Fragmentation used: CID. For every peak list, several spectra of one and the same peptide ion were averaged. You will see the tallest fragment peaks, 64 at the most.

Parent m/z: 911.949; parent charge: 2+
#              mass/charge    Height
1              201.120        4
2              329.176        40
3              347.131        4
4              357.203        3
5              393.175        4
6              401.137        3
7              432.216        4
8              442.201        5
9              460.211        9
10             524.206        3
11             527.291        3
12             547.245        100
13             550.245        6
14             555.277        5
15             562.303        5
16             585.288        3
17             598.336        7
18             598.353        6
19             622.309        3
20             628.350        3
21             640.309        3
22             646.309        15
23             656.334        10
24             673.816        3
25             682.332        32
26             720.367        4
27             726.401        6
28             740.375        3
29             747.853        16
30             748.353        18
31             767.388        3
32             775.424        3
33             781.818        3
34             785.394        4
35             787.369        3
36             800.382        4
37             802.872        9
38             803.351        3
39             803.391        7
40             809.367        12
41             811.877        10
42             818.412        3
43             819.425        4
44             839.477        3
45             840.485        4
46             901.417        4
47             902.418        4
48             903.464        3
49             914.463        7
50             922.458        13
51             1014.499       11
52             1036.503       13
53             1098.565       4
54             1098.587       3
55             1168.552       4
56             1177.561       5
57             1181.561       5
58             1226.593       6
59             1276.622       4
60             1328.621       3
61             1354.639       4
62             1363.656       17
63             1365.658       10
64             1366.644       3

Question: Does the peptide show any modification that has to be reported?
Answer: Negative.

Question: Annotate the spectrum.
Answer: y3 +MDK at 393.175 | y5 +PG at 547.245 | y6 +V at 646.309 | y7 +Y at 809.367 | y8 +L at 922.458 | y9 +N at 1036.503 | y12 +PVM at 1363.656 | y12 2+ at 682.332 | y13 2+ +M at 747.853 | y14 2+ +Q at 811.877 | b2 +SL at 201.120 | b3 +Q at 329.176 | b4 +M at 460.211 | b6 +PV at 656.334 | b7 +M at 787.369 | b8 +N at 901.417 | b9 +L at 1014.499 | b10 +Y at 1177.561 | b11 +V at 1276.622 | y12-NH3 2+ at 673.816 | y14-H2O 2+ at 802.872 | y14-NH3 2+ at 803.351 | b4-H2O at 442.201 | a4 at 432.216 | PGMD internal at 401.137 | y13 2+ M+1 at 748.353 | b8 M+1 at 902.418

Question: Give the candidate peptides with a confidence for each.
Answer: SLQMPVMNLYVPGMDK
Match probability: 99%
Next best: none

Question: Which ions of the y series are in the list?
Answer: y3, y5, y6, y7, y8, y9, y12, y13 and y14.

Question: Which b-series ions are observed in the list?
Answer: b2, b3, b4, b6, b7, b8, b9, b10 and b11.

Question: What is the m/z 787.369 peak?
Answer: The signal at m/z 787.369 corresponds to b7, namely the first 7 residues (SLQMPVM), charge 1+.